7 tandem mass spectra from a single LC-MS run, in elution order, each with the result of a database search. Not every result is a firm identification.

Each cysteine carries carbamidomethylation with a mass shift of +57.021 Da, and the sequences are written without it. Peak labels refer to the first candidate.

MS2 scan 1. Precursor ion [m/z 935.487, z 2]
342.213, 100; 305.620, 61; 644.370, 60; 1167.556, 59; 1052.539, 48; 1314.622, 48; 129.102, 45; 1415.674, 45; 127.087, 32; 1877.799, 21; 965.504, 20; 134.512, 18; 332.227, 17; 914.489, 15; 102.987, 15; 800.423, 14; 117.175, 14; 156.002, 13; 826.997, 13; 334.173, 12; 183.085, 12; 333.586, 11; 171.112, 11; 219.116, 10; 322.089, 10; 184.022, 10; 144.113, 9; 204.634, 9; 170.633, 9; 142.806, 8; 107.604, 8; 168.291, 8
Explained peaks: y3 332.227, y6 644.370, y9 965.504, y10 1052.539, y11 1167.556, y12 1314.622, y13 1415.674, b2 171.112, y1-H2O 129.102, b7-NH3 800.423
Top candidate: GLK(+42.01)LTFDSSFSPNTGKK picked at isotope +1 - 99%
Formula: C84H133N21O27
Cleavages seen: 8 of 16
Residues the ladder does not order: G1-L2, K3-L4, S9-S11, P12-T14, G15-K17

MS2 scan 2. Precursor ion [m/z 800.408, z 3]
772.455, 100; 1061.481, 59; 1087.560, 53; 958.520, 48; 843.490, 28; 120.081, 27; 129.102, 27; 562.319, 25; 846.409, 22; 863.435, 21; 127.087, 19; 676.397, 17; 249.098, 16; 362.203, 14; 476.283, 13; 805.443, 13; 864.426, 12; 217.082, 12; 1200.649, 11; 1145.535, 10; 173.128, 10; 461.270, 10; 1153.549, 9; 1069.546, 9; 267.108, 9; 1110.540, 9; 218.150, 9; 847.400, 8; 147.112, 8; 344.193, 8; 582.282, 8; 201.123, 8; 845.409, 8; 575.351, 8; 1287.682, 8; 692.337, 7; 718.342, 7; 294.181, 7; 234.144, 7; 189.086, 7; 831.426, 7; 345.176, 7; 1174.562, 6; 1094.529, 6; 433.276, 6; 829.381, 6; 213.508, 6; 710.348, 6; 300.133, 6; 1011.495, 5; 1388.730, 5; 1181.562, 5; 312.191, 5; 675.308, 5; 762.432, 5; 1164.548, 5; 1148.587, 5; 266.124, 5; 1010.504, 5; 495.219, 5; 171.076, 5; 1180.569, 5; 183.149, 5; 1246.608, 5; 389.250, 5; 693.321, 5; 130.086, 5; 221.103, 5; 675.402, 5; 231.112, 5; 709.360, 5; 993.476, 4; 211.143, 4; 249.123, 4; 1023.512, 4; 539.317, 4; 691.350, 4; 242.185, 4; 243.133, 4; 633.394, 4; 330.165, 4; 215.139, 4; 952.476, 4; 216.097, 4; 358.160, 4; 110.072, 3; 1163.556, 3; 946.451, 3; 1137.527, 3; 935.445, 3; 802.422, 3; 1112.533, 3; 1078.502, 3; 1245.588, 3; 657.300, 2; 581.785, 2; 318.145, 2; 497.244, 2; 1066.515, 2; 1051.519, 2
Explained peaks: y1 147.112, y2 234.144, y3 362.203, y4 461.270, y5 562.319, y6 675.402, y7 772.455, y8 843.490, y9 958.520, y10 1087.560, y11 1200.649, y12 1287.682, y13 1388.730, b2 267.108, b6 693.321, b8 1010.504, y1-H2O 129.102, y1-NH3 130.086, y3-H2O 344.193, y3-NH3 345.176, y10-H2O 1069.546, b2-H2O 249.098, b6-H2O 675.308, b7-H2O 845.409, b8-NH3 993.476, b10-H2O 1180.569, internal TS-H2O 171.076, internal SI-CO 173.128, internal PI-CO 183.149, internal TS 189.086, internal SI 201.123, internal PI 211.143, internal TL 215.139, internal QS 216.097, internal DT 217.082, internal FT-H2O 231.112, internal IE 243.133, internal FT 249.123, internal PIT-H2O 294.181, internal PIT 312.191, internal DTL 330.165, internal IED 358.160, internal PITVQ 539.317, imm(H) 110.072, imm(F) 120.081, b7-H2O 13C 846.409, b10-H2O 13C 1181.562
Top candidate: Q(+0.98)HPDTLK(+42.01)FTSIEDAPITVQSK picked at isotope +1 - 90%
Formula: C106H168N26O37
Cleavages seen: 15 of 20
Residues the ladder does not order: Q1-H2, P3-L6, K7-F8

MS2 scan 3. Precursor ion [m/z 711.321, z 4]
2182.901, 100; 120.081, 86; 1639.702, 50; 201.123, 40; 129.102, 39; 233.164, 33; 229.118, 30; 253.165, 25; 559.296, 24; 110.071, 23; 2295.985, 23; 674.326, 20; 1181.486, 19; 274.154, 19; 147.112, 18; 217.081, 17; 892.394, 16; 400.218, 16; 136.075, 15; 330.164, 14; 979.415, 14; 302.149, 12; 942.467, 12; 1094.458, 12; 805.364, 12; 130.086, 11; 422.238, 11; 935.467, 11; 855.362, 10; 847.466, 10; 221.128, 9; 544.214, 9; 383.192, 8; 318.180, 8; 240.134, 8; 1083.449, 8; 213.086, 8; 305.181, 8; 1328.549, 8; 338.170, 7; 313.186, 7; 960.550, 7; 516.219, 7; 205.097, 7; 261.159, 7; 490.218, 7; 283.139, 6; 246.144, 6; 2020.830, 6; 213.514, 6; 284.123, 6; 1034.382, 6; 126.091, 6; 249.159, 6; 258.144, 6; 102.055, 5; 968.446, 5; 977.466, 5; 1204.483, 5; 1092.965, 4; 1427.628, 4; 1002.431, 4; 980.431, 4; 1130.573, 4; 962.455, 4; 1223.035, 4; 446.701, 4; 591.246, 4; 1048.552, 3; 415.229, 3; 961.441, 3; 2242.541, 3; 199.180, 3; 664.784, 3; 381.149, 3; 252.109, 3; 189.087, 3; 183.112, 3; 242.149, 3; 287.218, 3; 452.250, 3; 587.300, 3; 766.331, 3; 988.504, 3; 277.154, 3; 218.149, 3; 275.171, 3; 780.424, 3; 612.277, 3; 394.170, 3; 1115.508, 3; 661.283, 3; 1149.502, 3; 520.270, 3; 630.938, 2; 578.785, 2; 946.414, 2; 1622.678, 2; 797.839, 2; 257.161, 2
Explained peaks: y1 147.112, y2 275.171, y3 422.238, y4 559.296, y5 674.326, y6 805.364, y7 892.394, y7++ 446.701, y8++ 490.218, y9 1094.458, y10 1181.486, y10++ 591.246, y11 1328.549, y11++ 664.784, y12 1427.628, y14 1639.702, y17 2020.830, y19+++ 766.331, b2 229.118, y1-H2O 129.102, y1-NH3 130.086, y2-H2O 257.161, y2-NH3 258.144, y14-NH3 1622.678, y18-H2O++ 1083.449, a2 201.123, internal PD 213.086, internal FI-CO 233.164, internal IY-CO 249.159, internal FI 261.159, internal IY 277.154, internal K(+42.01)F 318.180, internal PDVFSD 661.283, imm(E) 102.055, imm(H) 110.071, imm(F) 120.081, imm(K(ac)-NH3) 126.091, imm(Y) 136.075
Top candidate: VEK(+42.01)FIYEN(+0.98)HPDVFSDSSMDHFQK - 65% or VEK(+42.01)FIYENHPDVFSDSSMDHFQK picked at isotope +1 - 25%
The 1 Da shift has two readings: isotope or deamidation.

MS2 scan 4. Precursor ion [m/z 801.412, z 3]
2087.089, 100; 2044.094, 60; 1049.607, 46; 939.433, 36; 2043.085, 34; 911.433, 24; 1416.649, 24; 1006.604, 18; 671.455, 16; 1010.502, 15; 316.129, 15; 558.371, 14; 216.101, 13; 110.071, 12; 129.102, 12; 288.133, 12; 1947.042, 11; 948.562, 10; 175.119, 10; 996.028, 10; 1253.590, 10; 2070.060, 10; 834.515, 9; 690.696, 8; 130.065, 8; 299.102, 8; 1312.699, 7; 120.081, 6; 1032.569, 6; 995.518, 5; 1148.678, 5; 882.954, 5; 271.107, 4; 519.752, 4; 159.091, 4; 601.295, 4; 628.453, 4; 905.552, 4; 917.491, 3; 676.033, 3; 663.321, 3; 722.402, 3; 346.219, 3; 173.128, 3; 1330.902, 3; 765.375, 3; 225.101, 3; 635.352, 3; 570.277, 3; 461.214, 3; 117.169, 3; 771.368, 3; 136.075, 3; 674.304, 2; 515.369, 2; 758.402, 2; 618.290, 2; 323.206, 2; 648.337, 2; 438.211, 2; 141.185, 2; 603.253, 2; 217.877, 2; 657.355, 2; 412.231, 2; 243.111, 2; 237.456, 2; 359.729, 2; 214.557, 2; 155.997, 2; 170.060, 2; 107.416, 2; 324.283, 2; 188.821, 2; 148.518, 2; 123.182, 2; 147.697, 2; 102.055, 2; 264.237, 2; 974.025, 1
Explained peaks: y1 175.119, y2 346.219, y4 558.371, y5 671.455, y6 834.515, y7 948.562, y8 1049.607, y9 1148.678, y15++ 882.954, y17++ 995.518, y18 2087.089, b2 316.129, y18-NH3 2070.060, a2 288.133, internal PPK 323.206, internal PPKYD 601.295, internal PKYDGG 618.290, imm(E) 102.055, imm(H) 110.071, imm(Y) 136.075, imm(W) 159.091, y17++ 13C 996.028
Top candidate: WEPPKYDGGSHVTNYIVLK(+43.01)R - 90%
Formula: C110H164N30O31
Cleavages seen: 11 of 19
Residues the ladder does not order: W1-E2, P4-K5, Y6-H11, V17-L18

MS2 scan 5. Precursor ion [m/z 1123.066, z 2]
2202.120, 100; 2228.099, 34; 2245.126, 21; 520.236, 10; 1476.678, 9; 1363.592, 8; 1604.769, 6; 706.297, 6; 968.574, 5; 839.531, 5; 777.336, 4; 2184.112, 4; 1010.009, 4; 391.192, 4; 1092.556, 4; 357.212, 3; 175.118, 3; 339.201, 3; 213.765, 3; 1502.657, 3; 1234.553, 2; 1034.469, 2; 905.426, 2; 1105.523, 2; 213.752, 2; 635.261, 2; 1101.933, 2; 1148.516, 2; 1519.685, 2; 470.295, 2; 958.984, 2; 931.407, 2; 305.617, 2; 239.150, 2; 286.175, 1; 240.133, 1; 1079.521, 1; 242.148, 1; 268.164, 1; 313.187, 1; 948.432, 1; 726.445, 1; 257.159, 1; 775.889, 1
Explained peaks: y1 175.118, y3 391.192, y4 520.236, y5 635.261, y6 706.297, y7 777.336, y8 905.426, y9 1034.469, y11 1234.553, y12 1363.592, y13 1476.678, b3 286.175, b4 357.212, b5 470.295, b3-H2O 268.164, b4-H2O 339.201, internal ALQ 313.187
Top candidate: LATALQK(+42.01)LEEAEKAADESER picked at isotope +1 - 95%
Formula: C94H158N26O37
Cleavages seen: 14 of 19
Residues the ladder does not order: L1-T3, Q6-K7, E10-A11, S18-E19

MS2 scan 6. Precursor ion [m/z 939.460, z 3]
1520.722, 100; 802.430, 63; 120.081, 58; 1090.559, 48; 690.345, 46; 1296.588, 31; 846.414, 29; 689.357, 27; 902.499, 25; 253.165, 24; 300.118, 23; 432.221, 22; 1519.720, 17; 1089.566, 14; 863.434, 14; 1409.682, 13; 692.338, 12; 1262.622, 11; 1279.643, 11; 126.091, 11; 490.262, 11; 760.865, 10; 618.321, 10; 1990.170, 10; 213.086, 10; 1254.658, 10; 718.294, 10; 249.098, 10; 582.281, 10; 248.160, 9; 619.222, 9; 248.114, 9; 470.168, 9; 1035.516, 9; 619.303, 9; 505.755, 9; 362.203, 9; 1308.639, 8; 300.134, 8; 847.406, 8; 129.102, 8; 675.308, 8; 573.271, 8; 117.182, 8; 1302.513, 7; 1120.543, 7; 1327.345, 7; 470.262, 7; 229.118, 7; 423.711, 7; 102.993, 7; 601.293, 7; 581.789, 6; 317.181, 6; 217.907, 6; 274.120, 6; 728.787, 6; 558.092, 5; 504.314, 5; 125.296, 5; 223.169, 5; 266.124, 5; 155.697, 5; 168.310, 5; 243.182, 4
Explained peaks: y2 248.160, y3 362.203, y4 490.262, y5 618.321, y6 689.357, y7 802.430, y10 1089.566, y14 1519.720, b2 266.124, b6 692.338, y1-H2O 129.102, y5-NH3 601.293, b2-H2O 248.114, b2-NH3 249.098, b6-NH3 675.308, b11-NH3 1279.643, internal PDS 300.118, internal PDSMGM 619.222, imm(F) 120.081, imm(K(ac)-NH3) 126.091, y14 13C 1520.722
Top candidate: QHPDTIK(+42.01)FTSVPDSMGMVLAQQNTK picked at isotope +1 - 70% or QHPDTIK(+42.01)FTSVPDSMGMVLAQ(+0.98)QNTK - 15%
The 1 Da shift has two readings: isotope or deamidation.

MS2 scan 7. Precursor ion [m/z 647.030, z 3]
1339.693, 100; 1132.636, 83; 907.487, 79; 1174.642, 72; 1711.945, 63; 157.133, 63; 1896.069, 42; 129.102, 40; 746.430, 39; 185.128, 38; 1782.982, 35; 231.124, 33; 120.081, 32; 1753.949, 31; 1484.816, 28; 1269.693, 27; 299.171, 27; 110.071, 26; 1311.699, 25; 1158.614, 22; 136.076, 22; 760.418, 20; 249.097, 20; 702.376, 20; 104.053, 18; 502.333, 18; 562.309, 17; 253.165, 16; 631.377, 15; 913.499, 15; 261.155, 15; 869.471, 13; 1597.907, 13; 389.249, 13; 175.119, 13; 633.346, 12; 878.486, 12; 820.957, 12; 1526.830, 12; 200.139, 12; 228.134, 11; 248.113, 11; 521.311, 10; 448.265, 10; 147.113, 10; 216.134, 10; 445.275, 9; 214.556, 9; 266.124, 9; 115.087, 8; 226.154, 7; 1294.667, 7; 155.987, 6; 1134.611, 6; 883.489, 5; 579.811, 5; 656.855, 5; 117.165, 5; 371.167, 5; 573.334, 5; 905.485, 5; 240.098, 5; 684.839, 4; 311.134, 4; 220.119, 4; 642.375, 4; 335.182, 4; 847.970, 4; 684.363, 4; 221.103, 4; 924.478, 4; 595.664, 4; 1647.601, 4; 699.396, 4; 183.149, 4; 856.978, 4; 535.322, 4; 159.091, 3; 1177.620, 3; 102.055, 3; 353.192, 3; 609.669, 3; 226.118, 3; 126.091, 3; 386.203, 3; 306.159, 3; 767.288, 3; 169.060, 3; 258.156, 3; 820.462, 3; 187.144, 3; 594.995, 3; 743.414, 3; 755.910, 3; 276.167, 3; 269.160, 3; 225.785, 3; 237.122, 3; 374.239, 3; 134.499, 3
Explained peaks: y1 175.119, y2 276.167, y3 389.249, y4 502.333, y5 631.377, y6 760.418, y7 907.487, y9 1174.642, y10 1311.699, y12 1526.830, y13++ 820.462, y14 1753.949, b2 185.128, b3 299.171, y2-H2O 258.156, y10-NH3 1294.667, b7-H2O 746.430, a2 157.133, internal SKH-H2O 335.182, internal SKH 353.192, internal ANLS 386.203, imm(E) 102.055, imm(H) 110.071, imm(F) 120.081, imm(K(ac)-NH3) 126.091, y13++ 13C 820.957
Top candidate: LANLSKHPK(+42.01)FEEILTR picked at isotope +1 - 85% or LANLSK(+42.01)HPKFEEILTR picked at isotope +1 - 10%
These differ only in where the modification sits.
Formula: C88H144N24O25
Cleavages seen: 12 of 15
Residues the ladder does not order: L1-A2, S5-K6, P8-K9

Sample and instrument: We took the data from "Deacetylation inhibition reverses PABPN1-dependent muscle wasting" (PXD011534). The sample was taken from Mus musculus. The study asks how reduced PABPN1 levels cause muscle wasting by comparing proteome and acetylome of mouse muscles expressing shRNA against PABPN1 with control muscles. Acetylated peptides were enriched with anti-acetyl-lysine beads and analysed alongside total proteomes. Muscle protein reduced (DTT), alkylated (IAA), trypsin-digested; acetyl-lysine peptides enriched with PTMScan immunoaffinity beads, C18 cleanup; one-hour gradient on Q Exactive HF, technical duplicates. Sample conditions: genotype: PABPN1 knockdown (shRNA); extract: acetyl-lysine peptide enrichment. Enzymatic digestion was performed using trypsin.